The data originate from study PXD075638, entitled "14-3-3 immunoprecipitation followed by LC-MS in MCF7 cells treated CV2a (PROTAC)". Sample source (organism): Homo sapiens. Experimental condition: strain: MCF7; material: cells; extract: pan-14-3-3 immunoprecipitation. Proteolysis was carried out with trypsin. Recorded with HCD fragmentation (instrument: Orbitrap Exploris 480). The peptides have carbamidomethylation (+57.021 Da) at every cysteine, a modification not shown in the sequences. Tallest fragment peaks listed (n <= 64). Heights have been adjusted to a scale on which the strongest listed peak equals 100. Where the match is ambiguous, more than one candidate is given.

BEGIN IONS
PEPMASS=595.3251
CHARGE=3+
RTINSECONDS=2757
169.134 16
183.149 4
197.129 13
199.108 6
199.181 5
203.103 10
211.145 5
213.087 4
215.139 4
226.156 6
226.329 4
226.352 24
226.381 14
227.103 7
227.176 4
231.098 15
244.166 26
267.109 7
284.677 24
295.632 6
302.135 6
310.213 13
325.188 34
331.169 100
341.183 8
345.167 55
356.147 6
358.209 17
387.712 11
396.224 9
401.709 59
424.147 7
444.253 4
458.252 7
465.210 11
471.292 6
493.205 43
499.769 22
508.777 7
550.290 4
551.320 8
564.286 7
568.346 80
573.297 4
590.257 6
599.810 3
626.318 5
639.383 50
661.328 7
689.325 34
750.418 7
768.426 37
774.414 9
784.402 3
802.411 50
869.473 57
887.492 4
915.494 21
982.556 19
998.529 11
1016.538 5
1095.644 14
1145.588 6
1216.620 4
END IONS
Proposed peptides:
* PEEHPVLLTEAPLNPK (confident, 99%)
Mods: none
Calculated monoisotopic mass: 1782.9516 Da
Precursor mass error: +1.0 ppm
Matched intensity: 84%
Cleavages seen: 13 of 15
Measured neutral mass: 1782.953 Da
Residues the ladder does not order: P1-E2, P15-K16
Fragment ions: 244.17 y_2, 358.21 y_3, 471.29 y_4, 568.35 y_5, 284.68 y_5++, 639.38 y_6, 768.43 y_7, 869.47 y_8, 982.56 y_9, 1095.64 y_10, 227.10 b_2, 356.15 b_3, 493.21 b_4, 590.26 b_5, 295.63 b_5++, 689.33 b_6, 345.17 b_6++, 802.41 b_7, 401.71 b_7++, 915.49 b_8, 458.25 b_8++, 1016.54 b_9, 508.78 b_9++, 1145.59 b_10, 573.30 b_10++, 1216.62 b_11, 226.16 y_2-H2O, 341.18 y_3-NH3, 551.32 y_5-NH3, 750.42 y_7-H2O, 784.40 b_7-H2O, 998.53 b_9-H2O, 499.77 b_9-H2O++, 564.29 b_10-H2O++, 599.81 b_11-H2O++, 199.11 a_2, 465.21 a_4, 661.33 a_6, 774.41 a_7, 169.13 internal PV-CO, 183.15 internal PL-CO, 197.13 internal PV, 199.18 internal LL-CO, 203.10 internal TE-CO, 211.15 internal PL, 213.09 internal TE-H2O, 215.14 internal LT, 227.18 internal LL, 231.10 internal TE, 267.11 internal EH, 302.14 internal TEA, 310.21 internal PVL, 325.19 internal PLN, 396.22 internal APLN